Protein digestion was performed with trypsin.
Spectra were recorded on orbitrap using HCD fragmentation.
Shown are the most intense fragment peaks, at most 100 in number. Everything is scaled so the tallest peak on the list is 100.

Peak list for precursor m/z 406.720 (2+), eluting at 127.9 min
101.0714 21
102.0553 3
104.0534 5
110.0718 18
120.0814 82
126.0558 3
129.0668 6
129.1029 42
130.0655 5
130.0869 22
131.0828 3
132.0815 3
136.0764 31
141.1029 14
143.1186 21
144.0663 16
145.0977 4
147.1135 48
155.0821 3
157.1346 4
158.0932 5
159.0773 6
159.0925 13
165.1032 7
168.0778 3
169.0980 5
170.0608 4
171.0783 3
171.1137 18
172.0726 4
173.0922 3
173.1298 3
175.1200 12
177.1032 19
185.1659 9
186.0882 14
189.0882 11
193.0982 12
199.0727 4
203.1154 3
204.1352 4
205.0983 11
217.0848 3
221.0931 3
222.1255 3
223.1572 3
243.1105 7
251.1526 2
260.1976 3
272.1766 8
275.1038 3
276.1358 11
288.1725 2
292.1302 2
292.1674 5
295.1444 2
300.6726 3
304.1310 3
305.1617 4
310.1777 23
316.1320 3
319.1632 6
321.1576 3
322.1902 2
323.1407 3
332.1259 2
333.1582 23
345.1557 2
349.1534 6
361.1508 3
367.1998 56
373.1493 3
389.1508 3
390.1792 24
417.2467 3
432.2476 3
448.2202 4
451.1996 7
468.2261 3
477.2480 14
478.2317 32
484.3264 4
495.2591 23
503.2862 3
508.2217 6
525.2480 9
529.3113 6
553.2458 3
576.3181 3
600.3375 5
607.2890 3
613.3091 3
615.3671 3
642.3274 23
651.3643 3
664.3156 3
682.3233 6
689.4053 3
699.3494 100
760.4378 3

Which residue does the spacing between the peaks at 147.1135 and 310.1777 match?
The observed gap, 163.0642, agrees with the residue mass of tyrosine (Y), 163.0633.

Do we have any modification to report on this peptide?
No modifications to list.

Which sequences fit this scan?
LGFQGYK (confidence 99%)

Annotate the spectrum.
mz,ion
101.0714,Q immonium
120.0814,F immonium
129.1029,y1-H2O
130.0869,y1-NH3
136.0764,Y immonium
143.1186,a2
147.1135,y1
158.0932,internal QG-CO
171.1137,b2
177.1032,internal GF-CO
186.0882,internal QG
193.0982,internal GY-CO
205.0983,internal GF
221.0931,internal GY
276.1358,internal FQ
292.1674,y2-H2O
310.1777,y2
333.1582,internal GFQ
349.1534,internal QGY
367.1998,y3
390.1792,internal GFQG
477.2480,y4-H2O
478.2317,y4-NH3
495.2591,y4
642.3274,y5
682.3233,y6-NH3
699.3494,y6

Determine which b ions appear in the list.
b2.